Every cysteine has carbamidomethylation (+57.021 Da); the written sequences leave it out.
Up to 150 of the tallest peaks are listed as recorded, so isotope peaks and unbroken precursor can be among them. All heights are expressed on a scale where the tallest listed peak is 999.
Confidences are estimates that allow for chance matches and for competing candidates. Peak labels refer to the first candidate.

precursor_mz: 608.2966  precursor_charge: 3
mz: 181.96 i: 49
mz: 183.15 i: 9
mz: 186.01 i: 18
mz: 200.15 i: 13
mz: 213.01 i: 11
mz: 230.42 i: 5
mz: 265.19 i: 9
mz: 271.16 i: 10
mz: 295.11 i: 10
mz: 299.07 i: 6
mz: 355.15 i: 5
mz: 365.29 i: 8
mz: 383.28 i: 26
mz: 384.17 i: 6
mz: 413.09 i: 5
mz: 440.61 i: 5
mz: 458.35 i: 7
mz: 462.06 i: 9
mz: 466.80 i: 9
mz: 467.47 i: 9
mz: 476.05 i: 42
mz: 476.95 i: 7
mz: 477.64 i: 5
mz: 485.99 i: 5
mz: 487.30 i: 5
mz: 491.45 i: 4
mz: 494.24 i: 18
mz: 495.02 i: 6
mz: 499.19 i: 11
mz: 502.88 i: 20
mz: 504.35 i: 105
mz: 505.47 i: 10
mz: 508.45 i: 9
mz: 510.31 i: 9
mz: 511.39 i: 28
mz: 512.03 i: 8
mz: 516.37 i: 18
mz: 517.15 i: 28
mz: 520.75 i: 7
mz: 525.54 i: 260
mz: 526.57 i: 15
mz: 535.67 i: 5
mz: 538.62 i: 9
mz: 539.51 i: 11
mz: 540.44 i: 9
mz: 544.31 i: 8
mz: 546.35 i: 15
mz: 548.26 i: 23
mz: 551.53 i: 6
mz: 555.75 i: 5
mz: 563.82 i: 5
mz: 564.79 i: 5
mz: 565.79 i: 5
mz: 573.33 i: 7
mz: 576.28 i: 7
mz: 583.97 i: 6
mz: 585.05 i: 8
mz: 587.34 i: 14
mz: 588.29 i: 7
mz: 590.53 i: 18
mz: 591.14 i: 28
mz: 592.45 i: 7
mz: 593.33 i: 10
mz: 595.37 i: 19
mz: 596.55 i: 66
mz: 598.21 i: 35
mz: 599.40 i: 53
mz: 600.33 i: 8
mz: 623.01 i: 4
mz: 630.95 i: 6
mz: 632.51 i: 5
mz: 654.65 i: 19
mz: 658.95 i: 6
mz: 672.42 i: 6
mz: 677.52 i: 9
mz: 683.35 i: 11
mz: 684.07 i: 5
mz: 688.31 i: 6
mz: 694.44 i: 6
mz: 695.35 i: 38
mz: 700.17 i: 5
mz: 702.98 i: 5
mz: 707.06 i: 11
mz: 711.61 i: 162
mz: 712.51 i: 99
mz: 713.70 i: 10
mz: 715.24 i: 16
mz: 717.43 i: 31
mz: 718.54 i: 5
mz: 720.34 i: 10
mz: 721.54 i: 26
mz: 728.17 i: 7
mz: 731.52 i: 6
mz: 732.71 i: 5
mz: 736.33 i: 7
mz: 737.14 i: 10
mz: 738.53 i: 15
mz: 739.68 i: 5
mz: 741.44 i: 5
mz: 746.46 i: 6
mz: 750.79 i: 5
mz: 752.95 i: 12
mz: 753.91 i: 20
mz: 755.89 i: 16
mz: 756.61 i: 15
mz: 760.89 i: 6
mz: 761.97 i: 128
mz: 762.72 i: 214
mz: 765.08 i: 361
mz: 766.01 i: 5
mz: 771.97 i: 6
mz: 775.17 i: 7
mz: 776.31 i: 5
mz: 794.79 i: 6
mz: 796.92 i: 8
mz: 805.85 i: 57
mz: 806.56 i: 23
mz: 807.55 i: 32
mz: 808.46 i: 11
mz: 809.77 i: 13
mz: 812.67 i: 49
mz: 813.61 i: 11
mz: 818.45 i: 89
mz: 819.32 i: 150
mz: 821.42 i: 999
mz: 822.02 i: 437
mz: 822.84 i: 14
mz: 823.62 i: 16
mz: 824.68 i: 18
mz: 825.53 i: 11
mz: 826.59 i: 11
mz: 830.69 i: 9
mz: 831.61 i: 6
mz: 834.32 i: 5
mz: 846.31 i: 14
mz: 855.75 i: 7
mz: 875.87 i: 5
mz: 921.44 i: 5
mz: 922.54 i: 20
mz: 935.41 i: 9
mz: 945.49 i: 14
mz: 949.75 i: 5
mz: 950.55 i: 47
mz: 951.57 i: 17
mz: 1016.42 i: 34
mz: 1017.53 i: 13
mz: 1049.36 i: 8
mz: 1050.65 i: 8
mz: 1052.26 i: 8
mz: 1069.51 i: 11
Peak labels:
* 181.96 = y1
* 805.85 = y13^2+
* 525.54 = b9^2+
* 765.08 = b13^2+
* 821.42 = b14^2+
* 511.39 = y4-H2O
* 504.35 = b13-H2O^3+
Rank 1: LVEDHITNKEDAYIY (0.90)
Modified residues: none
Precursor error: -5.8 ppm
Share of listed intensity explained: 39%
Cleavages seen: 4 of 14
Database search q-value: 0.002
Observed mass: 1821.868 Da

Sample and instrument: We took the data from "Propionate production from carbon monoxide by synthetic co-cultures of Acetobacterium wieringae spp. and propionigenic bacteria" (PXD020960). Organisms in this study: Acetobacterium wieringae and Anaerotignum neopropionicum DSM 3847. Sample conditions: strain: Acetobacterium wieringae strain JM + Anaerotignum neopropionicum DSM 3847; material: cell pellet; treatment: carbon monoxide with 20 mM acetate; medium: basal medium with 1 mM formate, 0.1 g/L yeast extract, 20 mM acetate, CO/N2/CO2 (50:30:20) headspace; time: day 4; extract: SDS lysate, in-gel trypsin digest; fraction: gel slice 2. enzyme=trypsin. Setup: LTQ Orbitrap, CID. Fragments were measured at unit resolution, so match them within 0.5 m/z.